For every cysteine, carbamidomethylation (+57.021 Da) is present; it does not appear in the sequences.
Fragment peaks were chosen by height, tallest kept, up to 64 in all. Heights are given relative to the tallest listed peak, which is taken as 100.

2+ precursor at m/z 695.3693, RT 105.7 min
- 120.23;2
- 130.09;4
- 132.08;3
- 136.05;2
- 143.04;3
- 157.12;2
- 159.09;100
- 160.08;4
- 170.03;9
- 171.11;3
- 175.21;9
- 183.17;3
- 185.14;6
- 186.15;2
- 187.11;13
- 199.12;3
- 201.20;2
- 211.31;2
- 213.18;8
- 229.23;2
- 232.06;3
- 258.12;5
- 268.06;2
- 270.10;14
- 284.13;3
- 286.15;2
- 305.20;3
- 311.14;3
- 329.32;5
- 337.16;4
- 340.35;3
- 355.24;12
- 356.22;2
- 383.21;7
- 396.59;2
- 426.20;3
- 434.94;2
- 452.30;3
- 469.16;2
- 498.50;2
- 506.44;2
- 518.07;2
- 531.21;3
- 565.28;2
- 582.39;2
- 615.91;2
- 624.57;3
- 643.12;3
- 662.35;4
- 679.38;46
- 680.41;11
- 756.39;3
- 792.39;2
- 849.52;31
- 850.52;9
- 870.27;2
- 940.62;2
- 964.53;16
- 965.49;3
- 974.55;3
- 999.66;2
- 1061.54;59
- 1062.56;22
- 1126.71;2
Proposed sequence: AAWPDGLPLFFR (99%)
Chemical formula: C69H96N16O15; Calculated mass: 1388.7241 Da; Mass error: -0.0 ppm; Explained intensity: 68%; Bonds covered: 8 of 11; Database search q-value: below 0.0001; Measured neutral mass: 1388.724 Da
Marked peaks:
m/z 120.23: imm. F
m/z 143.04: b2
m/z 157.12: y1-18
m/z 159.09: imm. W
m/z 175.21: y1
m/z 305.20: y2-17
m/z 311.14: b3-18
m/z 329.32: b3
m/z 426.20: b4
m/z 452.30: y3-17
m/z 565.28: y4-17
m/z 582.39: y4
m/z 662.35: y5-17
m/z 679.38: y5
m/z 680.41: y5 isotope
m/z 792.39: y6
m/z 849.52: y7
m/z 850.52: y7 isotope
m/z 964.53: y8
m/z 965.49: y8 isotope
m/z 1061.54: y9
m/z 1062.56: y9 isotope

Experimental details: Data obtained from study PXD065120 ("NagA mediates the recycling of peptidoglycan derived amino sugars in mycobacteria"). Biological source: Mycolicibacterium smegmatis. Sample details: material: whole cells; medium: Middlebrook 7H9; time: mid-exponential phase (OD600 0.8); genotype: nagA deletion mutant. Proteins were subjected to digestion with trypsin. These spectra were measured on Orbitrap Fusion. Fragment masses are of low resolution, good to about 0.5 m/z.